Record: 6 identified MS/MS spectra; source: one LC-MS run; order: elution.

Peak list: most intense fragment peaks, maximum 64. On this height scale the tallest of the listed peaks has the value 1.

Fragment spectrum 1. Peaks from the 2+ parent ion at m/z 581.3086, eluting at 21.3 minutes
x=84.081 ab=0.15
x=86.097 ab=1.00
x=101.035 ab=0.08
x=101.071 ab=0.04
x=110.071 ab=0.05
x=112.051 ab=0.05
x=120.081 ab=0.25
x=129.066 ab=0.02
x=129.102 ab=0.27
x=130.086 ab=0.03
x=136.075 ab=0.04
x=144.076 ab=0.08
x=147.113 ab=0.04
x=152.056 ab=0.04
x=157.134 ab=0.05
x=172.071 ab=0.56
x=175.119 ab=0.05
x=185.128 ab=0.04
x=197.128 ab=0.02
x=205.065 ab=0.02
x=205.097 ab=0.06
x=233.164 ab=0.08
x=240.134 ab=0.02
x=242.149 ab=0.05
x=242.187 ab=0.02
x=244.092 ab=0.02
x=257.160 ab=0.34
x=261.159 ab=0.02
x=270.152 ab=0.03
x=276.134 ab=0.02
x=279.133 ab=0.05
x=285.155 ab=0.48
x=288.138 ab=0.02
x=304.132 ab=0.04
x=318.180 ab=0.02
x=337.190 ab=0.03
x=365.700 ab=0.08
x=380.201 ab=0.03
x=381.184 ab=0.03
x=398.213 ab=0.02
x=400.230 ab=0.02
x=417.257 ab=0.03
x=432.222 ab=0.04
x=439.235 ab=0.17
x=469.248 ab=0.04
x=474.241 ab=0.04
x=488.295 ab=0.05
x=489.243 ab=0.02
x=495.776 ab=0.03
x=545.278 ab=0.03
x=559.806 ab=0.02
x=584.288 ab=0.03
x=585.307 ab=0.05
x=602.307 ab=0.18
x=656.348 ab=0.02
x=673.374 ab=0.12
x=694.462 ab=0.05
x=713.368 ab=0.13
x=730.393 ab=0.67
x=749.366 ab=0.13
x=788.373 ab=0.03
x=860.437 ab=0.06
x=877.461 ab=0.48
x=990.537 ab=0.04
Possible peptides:
* [+43.0058]-GALFGANANRK | 99%
Modifications: carbamylation on the N-terminus
Monoisotopic mass: 1160.6051 Da
Species: Homo sapiens
Ions assigned:
| m/z | ion |
|---|---|
| 84.081 | imm(K-NH3) |
| 86.097 | imm(L/I) |
| 101.035 | b1 |
| 101.071 | internal-GA-CO |
| 120.081 | imm(F) |
| 129.066 | internal-GA |
| 129.102 | y1-H2O |
| 130.086 | y1-NH3 |
| 144.076 | a2 |
| 147.113 | y1 |
| 157.134 | internal-AL-CO |
| 172.071 | b2 |
| 185.128 | internal-AL |
| 205.097 | internal-FG |
| 233.164 | internal-LF-CO |
| 257.160 | a3 |
| 261.159 | internal-LF |
| 276.134 | internal-FGA |
| 285.155 | b3 |
| 318.180 | internal-LFG |
| 337.190 | y6++ |
| 365.700 | y7++ |
| 400.230 | y3-NH3 |
| 417.257 | y3 |
| 432.222 | b4 |
| 439.235 | y8++ |
| 488.295 | y4 |
| 489.243 | b5 |
| 495.776 | y9++ |
| 585.307 | y5-NH3 |
| 656.348 | y6-NH3 |
| 673.374 | y6 |
| 713.368 | y7-NH3 |
| 730.393 | y7 |
| 860.437 | y8-NH3 |
| 877.461 | y8 |
| 990.537 | y9 |

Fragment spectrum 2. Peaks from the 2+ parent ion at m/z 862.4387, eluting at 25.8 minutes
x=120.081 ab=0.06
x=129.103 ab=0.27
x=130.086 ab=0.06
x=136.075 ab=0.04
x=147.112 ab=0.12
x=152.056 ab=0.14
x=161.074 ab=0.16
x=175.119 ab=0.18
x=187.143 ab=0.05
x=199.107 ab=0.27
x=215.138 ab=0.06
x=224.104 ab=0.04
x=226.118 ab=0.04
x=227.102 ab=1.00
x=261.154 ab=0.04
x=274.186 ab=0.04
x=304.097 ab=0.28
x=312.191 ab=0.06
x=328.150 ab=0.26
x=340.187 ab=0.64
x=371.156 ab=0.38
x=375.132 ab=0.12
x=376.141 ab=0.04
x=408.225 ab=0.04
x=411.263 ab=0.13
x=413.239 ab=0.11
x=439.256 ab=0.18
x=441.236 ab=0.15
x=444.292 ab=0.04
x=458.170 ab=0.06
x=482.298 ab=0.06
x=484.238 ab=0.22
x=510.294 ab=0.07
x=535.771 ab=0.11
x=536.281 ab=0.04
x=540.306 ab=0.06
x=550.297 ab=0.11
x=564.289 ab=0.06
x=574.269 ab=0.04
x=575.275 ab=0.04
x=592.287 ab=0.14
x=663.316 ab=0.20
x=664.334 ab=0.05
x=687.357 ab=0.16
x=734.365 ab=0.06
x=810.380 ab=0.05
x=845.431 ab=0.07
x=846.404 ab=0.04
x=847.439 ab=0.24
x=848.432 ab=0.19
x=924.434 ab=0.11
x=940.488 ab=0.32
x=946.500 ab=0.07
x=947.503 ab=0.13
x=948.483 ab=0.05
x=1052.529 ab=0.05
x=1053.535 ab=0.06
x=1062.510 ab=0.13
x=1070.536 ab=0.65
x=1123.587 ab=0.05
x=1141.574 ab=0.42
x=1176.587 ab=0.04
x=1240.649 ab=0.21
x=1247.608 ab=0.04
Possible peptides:
* [+43.0058]-TPEIVAPQSAHAAFNK | 99%
Modifications: carbamylation on the N-terminus
Monoisotopic mass: 1722.8689 Da
Species: Homo sapiens
Ions assigned:
| m/z | ion |
|---|---|
| 120.081 | imm(F) |
| 129.103 | y1-H2O |
| 130.086 | y1-NH3 |
| 147.112 | y1 |
| 224.104 | b2-H2O |
| 261.154 | y2 |
| 340.187 | internal-PEI |
| 371.156 | b3 |
| 408.225 | y3 |
| 413.239 | internal-EIVA |
| 439.256 | internal-PEIV |
| 484.238 | b4 |
| 510.294 | internal-PEIVA |
| 535.771 | y10++ |
| 550.297 | y5 |
| 592.287 | internal-PQSAHA |
| 687.357 | y6 |
| 845.431 | y8 |
| 948.483 | b9-H2O |
| 1052.529 | y10-H2O |
| 1053.535 | y10-H2O iso1 |
| 1070.536 | y10 |
| 1141.574 | y11 |
| 1240.649 | y12 |

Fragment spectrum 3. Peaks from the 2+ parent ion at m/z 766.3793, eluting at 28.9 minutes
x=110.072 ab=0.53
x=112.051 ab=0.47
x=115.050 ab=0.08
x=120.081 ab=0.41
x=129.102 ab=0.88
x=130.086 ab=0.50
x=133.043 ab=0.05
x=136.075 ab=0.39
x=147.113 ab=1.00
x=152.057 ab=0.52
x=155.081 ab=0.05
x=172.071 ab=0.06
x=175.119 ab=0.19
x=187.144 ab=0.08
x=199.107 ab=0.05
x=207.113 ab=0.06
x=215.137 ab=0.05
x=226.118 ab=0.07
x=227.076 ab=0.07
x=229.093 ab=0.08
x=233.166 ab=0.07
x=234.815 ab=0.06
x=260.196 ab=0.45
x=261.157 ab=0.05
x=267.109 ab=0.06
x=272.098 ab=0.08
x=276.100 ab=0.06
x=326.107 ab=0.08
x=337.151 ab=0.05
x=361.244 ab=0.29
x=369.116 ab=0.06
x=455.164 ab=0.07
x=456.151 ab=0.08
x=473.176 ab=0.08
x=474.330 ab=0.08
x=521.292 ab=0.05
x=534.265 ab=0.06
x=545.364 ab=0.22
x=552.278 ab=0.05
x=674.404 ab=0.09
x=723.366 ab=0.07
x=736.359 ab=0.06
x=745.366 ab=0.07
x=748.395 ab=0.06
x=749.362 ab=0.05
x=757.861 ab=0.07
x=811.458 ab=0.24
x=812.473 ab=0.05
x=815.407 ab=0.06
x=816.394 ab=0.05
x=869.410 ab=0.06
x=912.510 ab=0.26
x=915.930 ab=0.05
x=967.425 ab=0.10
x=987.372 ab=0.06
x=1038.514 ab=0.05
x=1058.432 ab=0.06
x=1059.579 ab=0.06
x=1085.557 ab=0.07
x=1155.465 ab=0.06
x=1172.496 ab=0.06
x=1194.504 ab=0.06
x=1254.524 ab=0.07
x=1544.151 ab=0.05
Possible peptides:
* [+43.0058]-GGNNSFTHEALTLK | 99%
Modifications: carbamylation on the N-terminus
Monoisotopic mass: 1530.7427 Da
Species: Homo sapiens
Ions assigned:
| m/z | ion |
|---|---|
| 110.072 | imm(H) |
| 120.081 | imm(F) |
| 129.102 | y1-H2O |
| 130.086 | y1-NH3 |
| 147.113 | y1 |
| 172.071 | internal-GN |
| 187.144 | internal-LT-CO |
| 215.137 | internal-LT |
| 229.093 | internal-NN |
| 260.196 | y2 |
| 267.109 | internal-HE |
| 272.098 | b3 |
| 361.244 | y3 |
| 369.116 | b4-NH3 |
| 455.164 | b5-H2O |
| 456.151 | b5-NH3 |
| 473.176 | b5 |
| 474.330 | y4 |
| 521.292 | y9-H2O++ |
| 545.364 | y5 |
| 674.404 | y6 |
| 757.861 | precursor-NH3++ |
| 811.458 | y7 |
| 912.510 | y8 |
| 987.372 | b9 |
| 1058.432 | b10 |
| 1059.579 | y9 |

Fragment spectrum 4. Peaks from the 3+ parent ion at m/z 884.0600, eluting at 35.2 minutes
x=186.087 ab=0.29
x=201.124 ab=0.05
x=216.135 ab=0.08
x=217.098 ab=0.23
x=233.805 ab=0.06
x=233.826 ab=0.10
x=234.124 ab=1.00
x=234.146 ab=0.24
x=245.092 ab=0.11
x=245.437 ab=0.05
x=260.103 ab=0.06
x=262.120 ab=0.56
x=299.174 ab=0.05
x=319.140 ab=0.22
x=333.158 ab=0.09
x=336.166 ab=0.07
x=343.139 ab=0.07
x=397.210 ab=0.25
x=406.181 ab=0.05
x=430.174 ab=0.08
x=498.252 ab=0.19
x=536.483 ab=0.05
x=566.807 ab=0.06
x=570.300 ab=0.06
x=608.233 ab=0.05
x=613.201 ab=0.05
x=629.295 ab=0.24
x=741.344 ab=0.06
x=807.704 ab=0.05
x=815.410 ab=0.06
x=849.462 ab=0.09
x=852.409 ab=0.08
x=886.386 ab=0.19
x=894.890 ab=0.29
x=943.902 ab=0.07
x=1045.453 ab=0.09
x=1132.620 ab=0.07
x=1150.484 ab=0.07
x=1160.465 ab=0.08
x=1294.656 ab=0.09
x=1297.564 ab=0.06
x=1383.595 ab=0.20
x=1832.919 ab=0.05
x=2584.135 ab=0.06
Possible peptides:
* NFGQLSVDPNGHSFC[+57.0215]SSSVMTYSK selected as M+1 | 85%
* NFGQ[+0.9840]LSVDPNGHSFC[+57.0215]SSSVMTYSK | 5%
Modifications: carbamidomethylation on C15
Monoisotopic mass: 2648.1635 Da
Species: Homo sapiens
Ions assigned for the first candidate:
| m/z | ion |
|---|---|
| 186.087 | internal-GQ |
| 201.124 | internal-LS |
| 216.135 | y2-H2O |
| 234.124 | a2 |
| 234.146 | y2 |
| 245.092 | b2-NH3 |
| 262.120 | b2 |
| 299.174 | internal-GQL |
| 319.140 | b3 |
| 333.158 | internal-FGQ |
| 397.210 | y3 |
| 406.181 | internal-PNGH |
| 430.174 | b4-NH3 |
| 498.252 | y4 |
| 629.295 | y5 |
| 886.386 | y16-NH3++ |
| 894.890 | y16++ |
| 1045.453 | y19++ |
| 1383.595 | y12 |

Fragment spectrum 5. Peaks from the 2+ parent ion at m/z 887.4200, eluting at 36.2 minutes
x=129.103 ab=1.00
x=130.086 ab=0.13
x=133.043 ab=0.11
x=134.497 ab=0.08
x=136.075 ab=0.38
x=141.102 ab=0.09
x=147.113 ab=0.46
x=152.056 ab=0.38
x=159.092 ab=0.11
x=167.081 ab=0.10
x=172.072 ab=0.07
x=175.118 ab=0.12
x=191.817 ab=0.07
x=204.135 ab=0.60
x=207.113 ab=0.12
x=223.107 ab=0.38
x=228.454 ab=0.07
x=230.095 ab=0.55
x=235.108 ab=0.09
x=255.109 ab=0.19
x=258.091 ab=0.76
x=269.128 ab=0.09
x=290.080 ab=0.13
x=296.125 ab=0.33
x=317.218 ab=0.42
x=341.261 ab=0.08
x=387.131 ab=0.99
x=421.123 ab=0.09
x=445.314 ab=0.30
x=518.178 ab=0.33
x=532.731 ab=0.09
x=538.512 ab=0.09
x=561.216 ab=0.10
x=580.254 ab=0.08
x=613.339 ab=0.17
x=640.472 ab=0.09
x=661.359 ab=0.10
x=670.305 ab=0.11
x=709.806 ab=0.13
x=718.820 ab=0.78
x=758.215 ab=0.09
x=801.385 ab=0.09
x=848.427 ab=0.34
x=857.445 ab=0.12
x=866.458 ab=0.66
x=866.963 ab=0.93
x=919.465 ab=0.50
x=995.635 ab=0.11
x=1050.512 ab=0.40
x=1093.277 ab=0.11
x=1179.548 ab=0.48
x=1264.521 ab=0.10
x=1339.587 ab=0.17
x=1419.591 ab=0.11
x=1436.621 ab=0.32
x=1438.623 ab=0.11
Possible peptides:
* [-17.0265]-QLLPC[+57.0215]EMAC[+57.0215]NEKLGK | 99%
Modifications: cyclisation to pyroglutamate on the N-terminus, carbamidomethylation on C5 and carbamidomethylation on C9
Monoisotopic mass: 1772.8259 Da
Species: Homo sapiens
Ions assigned:
| m/z | ion |
|---|---|
| 129.103 | y1-H2O |
| 130.086 | y1-NH3 |
| 133.043 | imm(C(cam)) |
| 147.113 | y1 |
| 204.135 | y2 |
| 207.113 | b2-H2O |
| 317.218 | y3 |
| 387.131 | internal-PC[+57.0215]E |
| 421.123 | internal-C[+57.0215]EM |
| 445.314 | y4 |
| 709.806 | y12-H2O++ |
| 718.820 | y12++ |
| 848.427 | y7 |
| 919.465 | y8 |
| 1050.512 | y9 |
| 1179.548 | y10 |
| 1339.587 | y11 |
| 1419.591 | y12-NH3 |
| 1436.621 | y12 |

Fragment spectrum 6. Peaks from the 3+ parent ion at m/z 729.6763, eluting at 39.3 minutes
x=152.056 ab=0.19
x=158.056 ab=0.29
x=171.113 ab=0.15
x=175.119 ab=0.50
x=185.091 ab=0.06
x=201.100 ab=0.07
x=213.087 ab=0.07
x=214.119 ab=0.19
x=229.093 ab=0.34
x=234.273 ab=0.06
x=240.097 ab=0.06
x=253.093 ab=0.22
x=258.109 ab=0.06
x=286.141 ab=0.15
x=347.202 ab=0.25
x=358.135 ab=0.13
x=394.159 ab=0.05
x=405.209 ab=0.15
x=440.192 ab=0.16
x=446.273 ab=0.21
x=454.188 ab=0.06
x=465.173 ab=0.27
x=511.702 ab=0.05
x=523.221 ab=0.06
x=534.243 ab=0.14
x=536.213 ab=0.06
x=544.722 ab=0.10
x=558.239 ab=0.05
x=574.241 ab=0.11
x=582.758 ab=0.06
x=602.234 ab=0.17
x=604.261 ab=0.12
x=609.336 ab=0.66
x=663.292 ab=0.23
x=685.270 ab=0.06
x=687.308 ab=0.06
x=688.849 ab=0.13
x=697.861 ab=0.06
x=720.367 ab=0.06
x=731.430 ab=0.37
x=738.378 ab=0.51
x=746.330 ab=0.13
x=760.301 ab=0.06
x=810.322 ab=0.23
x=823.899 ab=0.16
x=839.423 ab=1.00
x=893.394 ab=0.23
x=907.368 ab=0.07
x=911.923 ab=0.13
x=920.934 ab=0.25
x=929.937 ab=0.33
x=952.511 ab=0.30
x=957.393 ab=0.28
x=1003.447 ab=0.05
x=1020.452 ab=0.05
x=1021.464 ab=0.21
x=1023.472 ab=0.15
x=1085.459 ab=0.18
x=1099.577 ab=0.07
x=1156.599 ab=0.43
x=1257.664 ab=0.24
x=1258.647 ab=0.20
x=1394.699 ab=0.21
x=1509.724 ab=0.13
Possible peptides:
* [+43.0058]-VADPDHDHTGFLTEYVATR | 99%
Modifications: carbamylation on the N-terminus
Monoisotopic mass: 2186.0029 Da
Species: Homo sapiens
Ions assigned:
| m/z | ion |
|---|---|
| 171.113 | internal-VA |
| 175.119 | y1 |
| 185.091 | internal-DP-CO |
| 213.087 | internal-DP |
| 214.119 | b2 |
| 253.093 | internal-DH |
| 347.202 | y3 |
| 394.159 | internal-TEY |
| 446.273 | y4 |
| 465.173 | internal-DPDH |
| 523.221 | b5-H2O |
| 544.722 | b10++ |
| 602.234 | internal-PDHDH |
| 609.336 | y5 |
| 688.849 | y12-H2O++ |
| 697.861 | y12++ |
| 720.367 | y6-H2O |
| 738.378 | y6 |
| 823.899 | y14++ |
| 839.423 | y7 |
| 920.934 | y16-H2O++ |
| 929.937 | y16++ |
| 952.511 | y8 |
| 1099.577 | y9 |
| 1156.599 | y10 |
| 1394.699 | y12 |
| 1509.724 | y13 |

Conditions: The biological material was derived from Homo sapiens. Experimental condition: material: lung tissue; clinical group: lung squamous cell carcinoma tumor; method: label-free LC-MS/MS, Q Exactive, basic reversed-phase fractionation; fraction: bRPLC fraction 04. The digesting enzyme was trypsin. Ions fragmented via HCD.